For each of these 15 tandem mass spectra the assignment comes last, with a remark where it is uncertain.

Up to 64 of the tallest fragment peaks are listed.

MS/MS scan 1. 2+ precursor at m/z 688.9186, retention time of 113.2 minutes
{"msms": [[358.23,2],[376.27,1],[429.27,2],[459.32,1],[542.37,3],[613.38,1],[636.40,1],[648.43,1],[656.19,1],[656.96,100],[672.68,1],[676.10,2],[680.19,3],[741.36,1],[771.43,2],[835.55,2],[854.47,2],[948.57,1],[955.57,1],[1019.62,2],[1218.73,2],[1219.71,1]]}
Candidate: (+229.16)-QAIAQLM(+15.99)K(+229.16), probability 90%
Share of listed intensity explained: 12%
Backbone bonds with an ion: 6 of 7
Protein's organism: Rattus norvegicus
Measured neutral mass: 1375.823 Da
Order not fixed by the main ion series: L6-M7
Explained peaks: 376.27 = y1, 429.27 = b2, 542.37 = b3, 613.38 = b4, 636.40 = y3, 680.19 = precursor-H2O++, 835.55 = y5, 1019.62 = y7

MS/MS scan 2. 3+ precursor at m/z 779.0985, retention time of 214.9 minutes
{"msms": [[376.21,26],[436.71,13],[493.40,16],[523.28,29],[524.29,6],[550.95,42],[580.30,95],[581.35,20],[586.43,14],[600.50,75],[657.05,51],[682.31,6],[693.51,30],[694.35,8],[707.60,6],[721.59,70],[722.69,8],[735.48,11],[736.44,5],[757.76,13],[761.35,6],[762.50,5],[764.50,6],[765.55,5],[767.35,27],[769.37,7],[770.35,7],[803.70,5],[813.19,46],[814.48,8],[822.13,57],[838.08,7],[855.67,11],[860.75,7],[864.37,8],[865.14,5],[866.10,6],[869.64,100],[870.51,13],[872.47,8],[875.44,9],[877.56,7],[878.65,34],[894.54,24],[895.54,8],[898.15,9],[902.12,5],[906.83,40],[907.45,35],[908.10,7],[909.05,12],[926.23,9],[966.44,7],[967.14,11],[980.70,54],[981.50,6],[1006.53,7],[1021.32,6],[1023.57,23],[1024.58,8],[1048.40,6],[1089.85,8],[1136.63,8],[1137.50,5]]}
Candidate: (+229.16)-VFMQHIDVLENSLGFK(+229.16), probability 99%
Share of listed intensity explained: 72%
Backbone bonds with an ion: 11 of 15
Measured neutral mass: 2334.274 Da
Order not fixed by the main ion series: V1-Q4, N11-S12
Explained peaks: 376.21 = y1, 436.71 = b5++, 493.40 = b6++, 523.28 = y2, 524.29 = y2 isotope, 550.95 = b7++, 580.30 = y3, 581.35 = y3 isotope, 600.50 = b8++, 657.05 = b9++, 693.51 = y4, 694.35 = y4 isotope, 721.59 = b10++, 735.48 = b4, 736.44 = b4 isotope, 822.13 = b12++, 869.64 = b13-H2O++, 872.47 = b5, 877.56 = y6-NH3, 878.65 = b13++, 894.54 = y6, 895.54 = y6 isotope, 898.15 = b14-H2O++, 906.83 = b14++, 980.70 = b15++, 1006.53 = y7-NH3, 1023.57 = y7, 1024.58 = y7 isotope, 1136.63 = y8, 1137.50 = y8 isotope

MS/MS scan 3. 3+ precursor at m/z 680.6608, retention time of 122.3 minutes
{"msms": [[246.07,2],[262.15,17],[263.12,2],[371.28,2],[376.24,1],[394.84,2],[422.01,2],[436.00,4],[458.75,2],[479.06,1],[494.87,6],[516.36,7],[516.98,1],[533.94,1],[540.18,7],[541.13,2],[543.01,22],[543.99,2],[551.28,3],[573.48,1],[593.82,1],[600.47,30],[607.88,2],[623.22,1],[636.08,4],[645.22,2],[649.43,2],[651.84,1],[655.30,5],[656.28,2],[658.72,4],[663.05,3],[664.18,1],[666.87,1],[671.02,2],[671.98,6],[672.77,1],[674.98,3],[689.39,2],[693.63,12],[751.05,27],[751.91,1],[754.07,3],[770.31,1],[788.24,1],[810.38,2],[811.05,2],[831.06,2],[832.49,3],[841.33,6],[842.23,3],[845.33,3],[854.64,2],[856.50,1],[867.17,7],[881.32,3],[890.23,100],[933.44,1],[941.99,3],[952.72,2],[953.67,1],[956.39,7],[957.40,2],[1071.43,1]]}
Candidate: (+229.16)-IRLEEVDDADDYDSR, probability 99%
Share of listed intensity explained: 70%
Backbone bonds with an ion: 8 of 14
Protein's organism: Rattus norvegicus
Measured neutral mass: 2038.961 Da
Order not fixed by the main ion series: I1-E5, V6-D7, S14-R15
Explained peaks: 262.15 = y2, 436.00 = b5++, 540.18 = y4, 541.13 = y4 isotope, 543.01 = b7++, 600.47 = b8++, 636.08 = b9++, 655.30 = y5, 656.28 = y5 isotope, 693.63 = b10++, 751.05 = b11++, 832.49 = b12++, 841.33 = y7, 842.23 = y7 isotope, 890.23 = b13++, 956.39 = y8, 957.40 = y8 isotope

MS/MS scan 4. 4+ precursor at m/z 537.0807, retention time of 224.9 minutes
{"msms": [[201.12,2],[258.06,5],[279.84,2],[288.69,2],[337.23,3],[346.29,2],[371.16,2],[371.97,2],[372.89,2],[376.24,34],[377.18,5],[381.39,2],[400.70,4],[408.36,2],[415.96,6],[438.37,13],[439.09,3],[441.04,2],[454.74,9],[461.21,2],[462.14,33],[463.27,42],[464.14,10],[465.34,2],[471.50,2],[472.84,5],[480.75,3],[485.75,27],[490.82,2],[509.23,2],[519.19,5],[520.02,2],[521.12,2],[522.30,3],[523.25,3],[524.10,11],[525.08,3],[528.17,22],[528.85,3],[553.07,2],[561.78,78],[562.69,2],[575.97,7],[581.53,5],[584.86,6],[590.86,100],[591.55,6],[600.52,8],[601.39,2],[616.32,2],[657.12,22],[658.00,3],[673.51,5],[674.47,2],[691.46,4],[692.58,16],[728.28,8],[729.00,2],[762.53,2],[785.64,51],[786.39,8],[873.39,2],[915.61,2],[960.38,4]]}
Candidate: (+229.16)-EK(+229.16)DILAAIAADLSK(+229.16), probability 99%
Share of listed intensity explained: 33%
Backbone bonds with an ion: 8 of 13
Measured neutral mass: 2144.294 Da
Order not fixed by the main ion series: E1-I4, L5-A7
Explained peaks: 346.29 = y4++, 376.24 = y1, 377.18 = y1 isotope, 463.27 = y2, 464.14 = y2 isotope, 472.84 = b4++, 600.52 = b7++, 657.12 = b8++, 691.46 = y4, 692.58 = b9++, 728.28 = b10++, 762.53 = y5, 785.64 = b11++

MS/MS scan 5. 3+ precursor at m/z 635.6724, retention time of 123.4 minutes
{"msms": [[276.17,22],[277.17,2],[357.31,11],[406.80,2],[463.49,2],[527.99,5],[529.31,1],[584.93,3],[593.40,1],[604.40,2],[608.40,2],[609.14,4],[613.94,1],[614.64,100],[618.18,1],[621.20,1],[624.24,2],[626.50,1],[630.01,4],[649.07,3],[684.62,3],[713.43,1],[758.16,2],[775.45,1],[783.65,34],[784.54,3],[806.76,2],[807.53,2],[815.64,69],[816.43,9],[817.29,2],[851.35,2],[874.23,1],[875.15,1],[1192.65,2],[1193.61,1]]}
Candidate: (+229.16)-IRVDVLENQAM(+15.99)DTR, probability 99%
Share of listed intensity explained: 42%
Backbone bonds with an ion: 6 of 13
Measured neutral mass: 1903.995 Da
Order not fixed by the main ion series: I1-D4, V5-E7, M11-D12, T13-R14
Explained peaks: 276.17 = y2, 357.31 = b4++, 527.99 = b7++, 584.93 = b8++, 609.14 = y5, 630.01 = precursor-H2O+++, 649.07 = b9++, 684.62 = b10++, 815.64 = b12++, 851.35 = y7, 1192.65 = y10, 1193.61 = y10 isotope

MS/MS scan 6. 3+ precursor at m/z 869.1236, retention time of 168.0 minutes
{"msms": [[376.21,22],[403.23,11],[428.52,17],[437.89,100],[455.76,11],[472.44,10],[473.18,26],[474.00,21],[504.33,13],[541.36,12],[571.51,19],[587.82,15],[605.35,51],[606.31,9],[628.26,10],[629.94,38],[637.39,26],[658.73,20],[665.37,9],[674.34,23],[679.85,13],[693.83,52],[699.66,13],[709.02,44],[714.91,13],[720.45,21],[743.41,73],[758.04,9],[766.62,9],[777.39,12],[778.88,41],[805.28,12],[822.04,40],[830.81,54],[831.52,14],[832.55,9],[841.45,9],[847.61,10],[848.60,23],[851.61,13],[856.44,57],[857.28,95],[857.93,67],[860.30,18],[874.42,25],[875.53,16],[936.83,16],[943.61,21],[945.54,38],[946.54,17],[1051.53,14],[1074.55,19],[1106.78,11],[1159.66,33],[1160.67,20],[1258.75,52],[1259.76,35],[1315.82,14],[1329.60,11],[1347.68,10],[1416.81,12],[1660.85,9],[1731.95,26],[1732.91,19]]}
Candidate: (+229.16)-VVISDISSEVGTDEAPGDTQK(+229.16), probability 99%
Share of listed intensity explained: 63%
Backbone bonds with an ion: 15 of 20
Protein's organism: Rattus norvegicus
Measured neutral mass: 2604.349 Da
Order not fixed by the main ion series: V1-I3, S4-D5, I6-S7, S8-E9
Explained peaks: 376.21 = y1, 437.89 = y6++, 472.44 = b7++, 504.33 = y2, 541.36 = b3, 605.35 = y3, 606.31 = y3 isotope, 629.94 = b10++, 658.73 = b11++, 665.37 = y11-H2O++, 674.34 = y11++, 709.02 = b12++, 714.91 = y12-H2O++, 720.45 = y4, 743.41 = b5, 766.62 = b13++, 777.39 = y5, 822.04 = b14-H2O++, 830.81 = b14++, 856.44 = b6 or y6-H2O, 874.42 = y6, 943.61 = b7 or b17++, 945.54 = y7, 946.54 = y7 isotope, 1051.53 = b19++, 1074.55 = y8, 1106.78 = b20-H2O++, 1159.66 = b9, 1160.67 = b9 isotope, 1258.75 = b10, 1259.76 = b10 isotope, 1315.82 = b11, 1347.68 = y11, 1416.81 = b12, 1660.85 = b14, 1731.95 = b15, 1732.91 = b15 isotope

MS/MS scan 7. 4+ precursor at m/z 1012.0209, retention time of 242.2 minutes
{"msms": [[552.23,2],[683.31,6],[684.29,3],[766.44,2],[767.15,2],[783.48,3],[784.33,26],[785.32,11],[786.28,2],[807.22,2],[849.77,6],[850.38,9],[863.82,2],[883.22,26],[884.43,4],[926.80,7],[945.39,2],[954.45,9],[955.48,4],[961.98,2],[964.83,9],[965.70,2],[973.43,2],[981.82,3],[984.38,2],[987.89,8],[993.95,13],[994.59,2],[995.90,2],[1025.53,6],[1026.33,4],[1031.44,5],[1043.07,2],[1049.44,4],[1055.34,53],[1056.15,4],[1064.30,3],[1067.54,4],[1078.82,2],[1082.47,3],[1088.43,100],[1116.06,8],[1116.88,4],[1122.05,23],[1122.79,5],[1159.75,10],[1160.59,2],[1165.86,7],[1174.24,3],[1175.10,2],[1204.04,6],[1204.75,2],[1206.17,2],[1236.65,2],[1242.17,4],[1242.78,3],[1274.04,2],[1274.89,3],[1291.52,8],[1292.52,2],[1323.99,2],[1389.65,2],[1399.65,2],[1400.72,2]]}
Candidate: (+229.16)-K(+229.16)K(+229.16)MDLIDLEDETIDAEVMNSLAVTMDDFR, probability 99%
Share of listed intensity explained: 44%
Backbone bonds with an ion: 9 of 28
Protein's organism: Rattus norvegicus
Measured neutral mass: 4044.054 Da
Order not fixed by the main ion series: K1-D14, A15-V17, M18-N19, D26-R29
Explained peaks: 552.23 = y4, 683.31 = y5, 684.29 = y5 isotope, 784.33 = y6, 785.32 = y6 isotope, 850.38 = y15++, 883.22 = b17+++ or y7, 954.45 = y8, 955.48 = y8 isotope, 964.83 = b19+++, 993.95 = b20+++, 1055.34 = b22+++, 1067.54 = y9, 1122.05 = b24+++, 1174.24 = b14++, 1323.99 = b17++

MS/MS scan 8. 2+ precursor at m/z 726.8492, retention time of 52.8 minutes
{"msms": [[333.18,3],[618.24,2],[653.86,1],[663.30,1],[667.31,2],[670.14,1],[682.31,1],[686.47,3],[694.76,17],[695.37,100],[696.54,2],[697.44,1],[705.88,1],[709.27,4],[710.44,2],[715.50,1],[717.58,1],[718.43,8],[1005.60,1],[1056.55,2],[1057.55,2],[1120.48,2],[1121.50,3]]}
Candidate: (+229.16)-GQSQM(+15.99)VEDASR, probability 60%
Measured neutral mass: 1451.684 Da
Explained peaks: 333.18 = y3, 1120.48 = b8

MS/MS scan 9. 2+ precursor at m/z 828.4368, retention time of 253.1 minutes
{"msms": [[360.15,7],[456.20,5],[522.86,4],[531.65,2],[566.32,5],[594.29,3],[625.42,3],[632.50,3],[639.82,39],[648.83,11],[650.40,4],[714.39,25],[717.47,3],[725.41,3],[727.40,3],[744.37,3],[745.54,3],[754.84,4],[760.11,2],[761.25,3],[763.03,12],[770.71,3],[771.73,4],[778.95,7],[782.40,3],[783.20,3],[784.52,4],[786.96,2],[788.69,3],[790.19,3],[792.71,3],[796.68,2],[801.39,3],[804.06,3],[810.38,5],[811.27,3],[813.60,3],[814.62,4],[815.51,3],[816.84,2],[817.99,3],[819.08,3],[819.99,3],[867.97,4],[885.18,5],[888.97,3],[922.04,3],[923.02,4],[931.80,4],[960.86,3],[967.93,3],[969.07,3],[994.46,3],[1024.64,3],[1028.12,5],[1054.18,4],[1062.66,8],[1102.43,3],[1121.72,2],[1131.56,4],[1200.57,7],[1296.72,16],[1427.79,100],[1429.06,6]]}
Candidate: (+229.16)-IIPNYTMSFMPI, probability 90%
Share of listed intensity explained: 37%
Backbone bonds with an ion: 5 of 11
Protein's organism: Rattus norvegicus
Measured neutral mass: 1654.859 Da
Order not fixed by the main ion series: I1-I2, P3-T6, S8-F9, P11-I12
Explained peaks: 360.15 = y3, 594.29 = y5, 650.40 = b4-NH3, 725.41 = y6, 813.60 = b5-NH3, 1062.66 = b7, 1131.56 = b8-H2O, 1200.57 = y10, 1296.72 = b9, 1427.79 = b10

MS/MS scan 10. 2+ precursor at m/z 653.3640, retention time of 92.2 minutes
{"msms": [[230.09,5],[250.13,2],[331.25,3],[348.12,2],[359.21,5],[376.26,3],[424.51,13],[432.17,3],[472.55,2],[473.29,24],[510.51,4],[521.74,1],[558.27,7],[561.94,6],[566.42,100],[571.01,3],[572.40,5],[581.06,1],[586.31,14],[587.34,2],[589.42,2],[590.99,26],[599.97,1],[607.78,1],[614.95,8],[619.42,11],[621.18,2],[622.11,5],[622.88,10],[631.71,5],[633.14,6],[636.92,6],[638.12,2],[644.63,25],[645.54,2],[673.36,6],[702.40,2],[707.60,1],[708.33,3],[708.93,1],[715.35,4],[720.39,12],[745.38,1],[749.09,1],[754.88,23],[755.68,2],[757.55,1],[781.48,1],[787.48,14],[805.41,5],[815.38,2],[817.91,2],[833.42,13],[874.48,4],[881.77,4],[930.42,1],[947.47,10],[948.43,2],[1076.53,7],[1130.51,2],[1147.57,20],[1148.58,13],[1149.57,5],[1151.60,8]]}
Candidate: (+229.16)-ENLSC(+57.02)PK(+229.16), probability 98%
Share of listed intensity explained: 26%
Backbone bonds with an ion: 4 of 6
Measured neutral mass: 1304.713 Da
Order not fixed by the main ion series: N2-L3, C5-P6
Explained peaks: 331.25 = a1, 376.26 = y1, 473.29 = y2 or b2, 558.27 = a3, 586.31 = b3, 587.34 = b3 isotope, 644.63 = precursor-H2O++, 673.36 = b4, 720.39 = y4, 805.41 = a5, 833.42 = y5 or b5, 947.47 = y6, 948.43 = y6 isotope

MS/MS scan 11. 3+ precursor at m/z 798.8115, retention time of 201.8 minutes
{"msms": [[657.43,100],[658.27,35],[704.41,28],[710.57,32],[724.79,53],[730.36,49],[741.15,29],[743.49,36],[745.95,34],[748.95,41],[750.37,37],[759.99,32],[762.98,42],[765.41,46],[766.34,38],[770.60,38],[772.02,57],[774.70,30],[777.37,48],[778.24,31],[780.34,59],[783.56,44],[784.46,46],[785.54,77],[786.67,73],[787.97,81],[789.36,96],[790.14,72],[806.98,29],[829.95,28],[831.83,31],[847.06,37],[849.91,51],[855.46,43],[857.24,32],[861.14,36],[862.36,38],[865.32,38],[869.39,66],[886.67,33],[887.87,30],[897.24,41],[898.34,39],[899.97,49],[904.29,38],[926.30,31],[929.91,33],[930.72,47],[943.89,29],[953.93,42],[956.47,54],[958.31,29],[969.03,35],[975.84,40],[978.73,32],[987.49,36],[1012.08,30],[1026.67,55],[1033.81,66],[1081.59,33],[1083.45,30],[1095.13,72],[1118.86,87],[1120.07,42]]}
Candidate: (+229.16)-ITMEVYDLVSK(+229.16)PAIK(+229.16), probability 60%
Measured neutral mass: 2393.413 Da
Explained peaks: 657.43 = y4, 658.27 = y4 isotope, 704.41 = b4, 1026.67 = y14++, 1081.59 = b7

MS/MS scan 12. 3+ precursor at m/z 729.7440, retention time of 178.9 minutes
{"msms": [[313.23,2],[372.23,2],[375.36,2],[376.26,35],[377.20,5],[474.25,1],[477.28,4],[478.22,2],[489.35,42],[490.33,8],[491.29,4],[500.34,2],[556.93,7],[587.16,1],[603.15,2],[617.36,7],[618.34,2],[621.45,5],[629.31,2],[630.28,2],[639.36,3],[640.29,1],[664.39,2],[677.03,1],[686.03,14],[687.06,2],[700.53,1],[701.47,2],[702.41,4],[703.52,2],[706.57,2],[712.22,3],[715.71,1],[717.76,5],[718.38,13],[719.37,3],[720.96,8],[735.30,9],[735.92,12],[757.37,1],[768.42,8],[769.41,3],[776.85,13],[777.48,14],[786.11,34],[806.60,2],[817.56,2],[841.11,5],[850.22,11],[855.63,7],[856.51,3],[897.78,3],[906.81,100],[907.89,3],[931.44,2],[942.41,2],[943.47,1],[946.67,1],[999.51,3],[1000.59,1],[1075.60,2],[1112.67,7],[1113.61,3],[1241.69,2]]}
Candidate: (+229.16)-AAGPLESSGIEEVTQLK(+229.16), probability 99%
Share of listed intensity explained: 75%
Backbone bonds with an ion: 12 of 16
Protein's organism: Rattus norvegicus
Measured neutral mass: 2186.210 Da
Order not fixed by the main ion series: A1-A2, G3-L5
Explained peaks: 372.23 = b2, 376.26 = y1, 377.20 = y1 isotope, 489.35 = y2, 490.33 = y2 isotope, 556.93 = b10++, 617.36 = y3, 618.34 = y3 isotope, 639.36 = b5, 640.29 = b5 isotope, 686.03 = b12++, 718.38 = y4, 719.37 = y4 isotope, 735.30 = b13++, 768.42 = b6, 769.41 = b6 isotope, 776.85 = b14-H2O++, 786.11 = b14++, 841.11 = b15-H2O++, 850.22 = b15++, 906.81 = b16++, 942.41 = b8, 943.47 = b8 isotope, 999.51 = b9, 1000.59 = b9 isotope, 1112.67 = b10, 1113.61 = b10 isotope, 1241.69 = b11

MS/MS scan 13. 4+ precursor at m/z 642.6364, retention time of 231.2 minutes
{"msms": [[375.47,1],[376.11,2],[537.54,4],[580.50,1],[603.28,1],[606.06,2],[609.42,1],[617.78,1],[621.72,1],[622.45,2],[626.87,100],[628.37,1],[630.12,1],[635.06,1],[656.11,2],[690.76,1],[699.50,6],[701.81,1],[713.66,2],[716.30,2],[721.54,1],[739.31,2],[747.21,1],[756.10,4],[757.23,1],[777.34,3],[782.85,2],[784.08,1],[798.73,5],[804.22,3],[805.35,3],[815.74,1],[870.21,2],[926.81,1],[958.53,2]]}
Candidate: (+229.16)-LM(+15.99)LLLEVISGERLPK(+229.16)PER, probability 99%
Share of listed intensity explained: 11%
Backbone bonds with an ion: 4 of 17
Protein's organism: Rattus norvegicus
Measured neutral mass: 2566.516 Da
Order not fixed by the main ion series: L1-E6, S9-E17
Explained peaks: 537.54 = y12+++, 699.50 = y10++, 756.10 = y11++, 798.73 = b17+++

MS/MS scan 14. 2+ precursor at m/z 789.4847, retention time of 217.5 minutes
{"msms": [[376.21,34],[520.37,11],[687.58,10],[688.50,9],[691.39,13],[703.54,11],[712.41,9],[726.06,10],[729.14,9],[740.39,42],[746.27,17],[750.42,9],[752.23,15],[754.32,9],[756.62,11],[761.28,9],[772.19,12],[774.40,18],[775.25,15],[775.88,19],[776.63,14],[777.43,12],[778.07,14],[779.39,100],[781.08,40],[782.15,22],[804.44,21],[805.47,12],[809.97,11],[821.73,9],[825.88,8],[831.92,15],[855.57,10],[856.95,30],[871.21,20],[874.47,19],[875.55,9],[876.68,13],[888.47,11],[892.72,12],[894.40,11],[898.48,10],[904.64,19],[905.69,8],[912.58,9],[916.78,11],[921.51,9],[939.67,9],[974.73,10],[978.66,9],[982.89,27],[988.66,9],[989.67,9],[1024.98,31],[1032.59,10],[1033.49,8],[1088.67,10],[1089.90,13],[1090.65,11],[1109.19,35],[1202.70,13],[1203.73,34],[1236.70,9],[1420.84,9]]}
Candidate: (+229.16)-LNSFIALVDK(+229.16), probability 90%
Share of listed intensity explained: 13%
Backbone bonds with an ion: 5 of 9
Measured neutral mass: 1576.955 Da
Order not fixed by the main ion series: L1-F4, V8-D9
Explained peaks: 376.21 = y1, 691.39 = b4, 703.54 = y4, 774.40 = y5, 804.44 = b5, 805.47 = b5 isotope, 988.66 = b7, 1202.70 = b9

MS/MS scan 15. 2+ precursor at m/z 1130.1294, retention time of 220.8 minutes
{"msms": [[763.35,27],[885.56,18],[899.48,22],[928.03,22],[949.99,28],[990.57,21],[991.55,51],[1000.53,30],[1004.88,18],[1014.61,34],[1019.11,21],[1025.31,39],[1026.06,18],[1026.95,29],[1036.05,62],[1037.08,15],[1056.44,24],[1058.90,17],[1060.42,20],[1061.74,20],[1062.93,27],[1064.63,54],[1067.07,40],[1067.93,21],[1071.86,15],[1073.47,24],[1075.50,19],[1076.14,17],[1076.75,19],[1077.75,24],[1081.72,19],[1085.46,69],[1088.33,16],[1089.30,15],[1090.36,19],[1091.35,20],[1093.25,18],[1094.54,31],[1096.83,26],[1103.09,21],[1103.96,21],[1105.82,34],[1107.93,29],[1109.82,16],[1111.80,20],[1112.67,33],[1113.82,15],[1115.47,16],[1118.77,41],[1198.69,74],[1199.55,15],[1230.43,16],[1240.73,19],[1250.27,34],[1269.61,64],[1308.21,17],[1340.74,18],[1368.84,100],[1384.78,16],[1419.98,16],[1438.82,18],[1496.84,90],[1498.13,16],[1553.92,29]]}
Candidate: (+229.16)-GSRIEIEAIAVQGPFTTAGL, probability 99%
Share of listed intensity explained: 36%
Backbone bonds with an ion: 10 of 19
Protein's organism: Rattus norvegicus
Measured neutral mass: 2258.244 Da
Order not fixed by the main ion series: G1-I6, P14-A18
Explained peaks: 763.35 = y8, 885.56 = b6, 990.57 = y10, 1014.61 = b7, 1036.05 = b18++, 1064.63 = b19++, 1085.46 = b8, 1198.69 = b9, 1199.55 = b9 isotope, 1269.61 = b10, 1368.84 = b11, 1496.84 = b12, 1553.92 = b13

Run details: Derived from Rattus norvegicus. Conditions of this sample: strain: Han Wistar (RjHan:WI); time: 12 weeks on diet; diet: CDAA and CSAA animals mixed in one TMT plex. The digestion used trypsin. Acquisition details: instrument Orbitrap Fusion Lumos, fragmentation CID. The fragment scans are low resolution (about ±0.5 m/z).